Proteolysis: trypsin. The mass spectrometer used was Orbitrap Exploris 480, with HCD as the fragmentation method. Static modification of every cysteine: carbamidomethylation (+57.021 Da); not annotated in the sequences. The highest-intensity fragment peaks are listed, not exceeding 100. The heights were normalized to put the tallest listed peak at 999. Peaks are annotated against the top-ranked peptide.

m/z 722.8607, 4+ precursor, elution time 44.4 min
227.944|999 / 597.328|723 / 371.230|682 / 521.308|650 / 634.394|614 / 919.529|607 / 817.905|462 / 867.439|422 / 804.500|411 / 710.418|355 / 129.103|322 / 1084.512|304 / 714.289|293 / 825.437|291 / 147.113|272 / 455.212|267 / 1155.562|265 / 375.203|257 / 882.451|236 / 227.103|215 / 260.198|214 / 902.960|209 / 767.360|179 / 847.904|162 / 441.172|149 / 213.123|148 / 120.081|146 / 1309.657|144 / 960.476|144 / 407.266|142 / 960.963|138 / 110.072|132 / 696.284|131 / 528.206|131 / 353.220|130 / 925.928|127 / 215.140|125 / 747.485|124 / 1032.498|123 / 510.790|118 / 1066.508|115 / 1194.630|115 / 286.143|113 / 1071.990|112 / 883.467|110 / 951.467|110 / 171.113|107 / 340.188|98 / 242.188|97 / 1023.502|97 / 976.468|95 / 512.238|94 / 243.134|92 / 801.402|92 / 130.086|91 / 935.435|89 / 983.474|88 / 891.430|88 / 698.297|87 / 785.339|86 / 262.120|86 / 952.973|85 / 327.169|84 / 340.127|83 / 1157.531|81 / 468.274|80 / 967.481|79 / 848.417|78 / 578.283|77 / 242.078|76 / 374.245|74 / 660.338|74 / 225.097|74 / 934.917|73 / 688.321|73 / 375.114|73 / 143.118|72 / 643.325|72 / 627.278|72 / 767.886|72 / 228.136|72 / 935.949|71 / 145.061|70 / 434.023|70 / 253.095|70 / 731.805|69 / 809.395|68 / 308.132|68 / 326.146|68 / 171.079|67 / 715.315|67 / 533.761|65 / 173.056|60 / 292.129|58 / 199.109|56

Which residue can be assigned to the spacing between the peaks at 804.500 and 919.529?
The two peaks differ by 115.029; this matches asparagine (N) with deamidation, residue mass 115.027.

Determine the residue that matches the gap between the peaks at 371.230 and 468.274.
Delta = 97.044; match: proline (P) (residue mass 97.053).

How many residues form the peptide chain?
The peptide is 27 residues long.

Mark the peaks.
imm(H) = 110.07, imm(F) = 120.08, y1-H2O = 129.10, y1-NH3 = 130.09, internal AV-CO = 143.12, internal GS = 145.06, y1 = 147.11, internal AV = 171.11, internal DG = 173.06, internal EP-CO = 199.11, internal IE-CO = 215.14, internal SH = 225.10, internal EP = 227.10, internal IN = 228.14, b2 = 242.19, internal IE = 243.13, internal HD = 253.10, y2 = 260.20, internal NF = 262.12, internal LDG = 286.14, internal TSH = 326.15, internal SHD = 340.13, internal IEP = 340.19, b3-H2O = 353.22, b3 = 371.23, y6²⁺ = 374.25, internal DGSD = 375.11, internal INF = 375.20, y3 = 407.27, internal TSHD = 441.17, internal PELD = 455.21, b4 = 468.27, y9²⁺ = 510.79, internal PELDG = 512.24, y4 = 521.31, b10-H2O²⁺ = 533.76, b11²⁺ = 578.28, b5 = 597.33, y5 = 634.39, b6 = 710.42, y6 = 747.49, y7 = 804.50, y15-NH3²⁺ = 809.40, y15²⁺ = 817.91, b7 = 825.44, b16²⁺ = 847.90, y16²⁺ = 867.44, b8 = 882.45, b17²⁺ = 891.43, y17²⁺ = 902.96, y8 = 919.53, b18-H2O²⁺ = 925.93, b18²⁺ = 934.92, b9-H2O = 951.47, y18²⁺ = 960.48, y20-H2O²⁺ = 1023.50, y20²⁺ = 1032.50, b10-H2O = 1066.51, b10 = 1084.51, b11 = 1155.56, y11 = 1194.63, y12 = 1309.66

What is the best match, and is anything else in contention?
KIEPELDGSDAVTSHDSSTN[Deamidated]GLINFIK [99%]

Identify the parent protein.
Glucose-6-phosphate isomerase (Gpi, A0AAX6RH59, Heterocephalus glaber), residues 550 to 576; number of other genes with the same peptide: 1.